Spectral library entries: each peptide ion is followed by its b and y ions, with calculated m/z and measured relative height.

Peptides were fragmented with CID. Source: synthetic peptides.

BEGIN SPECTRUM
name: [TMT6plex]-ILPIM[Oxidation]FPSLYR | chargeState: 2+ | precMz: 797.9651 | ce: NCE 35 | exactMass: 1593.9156
338.182; 1 y2
343.254; 58 b1
451.266; 1 y3
456.338; 80 b2
521.773; 1 y8(2+)
538.298; 2 y4
553.391; 2 b3
570.299; 3 y9(2+)
626.842; 8 y10(2+)
635.351; 11 y5
666.475; 10 b4
782.420; 10 y6
813.511; 8 b5
929.455; 5 y7
960.579; 12 b6
1042.539; 2 y8
1057.632; 1 b7
1139.592; 100 y9
1144.664; 2 b8
1252.676; 46 y10
1257.748; 4 b9
1420.811; 6 b10
END SPECTRUM

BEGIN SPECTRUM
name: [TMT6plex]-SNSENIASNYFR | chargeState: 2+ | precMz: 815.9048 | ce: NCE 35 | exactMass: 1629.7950
317.202; 13 b1
322.187; 4 y2
431.245; 23 b2
435.727; 6 y7(2+)
485.251; 11 y3
518.277; 17 b3
557.270; 4 y9(2+)
599.294; 15 y4
600.786; 6 y10(2+)
647.320; 60 b4
657.807; 11 y11(2+)
686.326; 26 y5
757.363; 55 y6
761.363; 100 b5
870.447; 17 y7
874.447; 62 b6
945.484; 64 b7
984.490; 55 y8
1032.516; 19 b8
1113.532; 17 y9
1146.559; 30 b9
1200.564; 23 y10
1309.622; 15 b10
1314.607; 32 y11
1456.691; 30 b11
END SPECTRUM

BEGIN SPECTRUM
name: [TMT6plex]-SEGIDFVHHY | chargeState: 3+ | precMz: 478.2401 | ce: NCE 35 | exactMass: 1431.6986
182.081; 11 y1
228.603; 5 y3(2+)
278.137; 8 y4(2+)
317.202; 2 b1
319.140; 27 y2
351.672; 71 y5(2+)
409.185; 87 y6(2+)
446.245; 18 b2
456.199; 68 y3
465.727; 3 y7(2+)
494.238; 6 y8(2+)
503.266; 100 b3
555.267; 56 y4
557.790; 20 b8(2+)
558.759; 6 y9(2+)
616.350; 61 b4
626.320; 56 b9(2+)
702.336; 39 y5
731.377; 87 b5
817.363; 55 y6
878.446; 23 b6
977.514; 5 b7
1114.573; 3 b8
END SPECTRUM